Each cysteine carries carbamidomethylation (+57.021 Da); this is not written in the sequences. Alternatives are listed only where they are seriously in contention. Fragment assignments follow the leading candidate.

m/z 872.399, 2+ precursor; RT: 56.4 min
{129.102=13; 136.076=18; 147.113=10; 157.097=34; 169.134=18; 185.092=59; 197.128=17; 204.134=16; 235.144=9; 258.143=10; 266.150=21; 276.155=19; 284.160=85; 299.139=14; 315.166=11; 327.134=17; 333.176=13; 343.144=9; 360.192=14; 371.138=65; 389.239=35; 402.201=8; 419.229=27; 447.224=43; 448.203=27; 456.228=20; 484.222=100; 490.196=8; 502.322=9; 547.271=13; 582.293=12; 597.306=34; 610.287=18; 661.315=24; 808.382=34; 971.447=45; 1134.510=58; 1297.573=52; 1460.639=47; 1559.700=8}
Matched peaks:
129.102 y1-H2O
136.076 imm(Y)
147.113 y1
157.097 a2
169.134 internal PV-CO
185.092 b2
197.128 internal PV
204.134 y2
266.150 b3-H2O
284.160 b3
299.139 internal YY-CO
315.166 y3-H2O
327.134 internal YY
333.176 y3
360.192 internal PVY
419.229 a4
447.224 b4
448.203 y4
490.196 internal YYY
547.271 y5
582.293 a5
610.287 b5
661.315 y6
808.382 y7
971.447 y8
1134.510 y9
1297.573 y10
1460.639 y11
1559.700 y12
Possible peptides:
1. SPVYYYYFNVDEGK [0.99]
Elemental formula: C84H110N16O25
Calculated mass: 1742.7828 Da
Explained intensity: 71%
Taxon: Psylliodes chrysocephalus

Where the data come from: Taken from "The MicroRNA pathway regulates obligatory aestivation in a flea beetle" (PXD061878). Sample: Psylliodes chrysocephalus. Conditions of this sample: material: whole body, adult females (pool of 4). Protein digestion was performed with trypsin. Spectra were acquired by HCD fragmentation; the instrument was Q Exactive.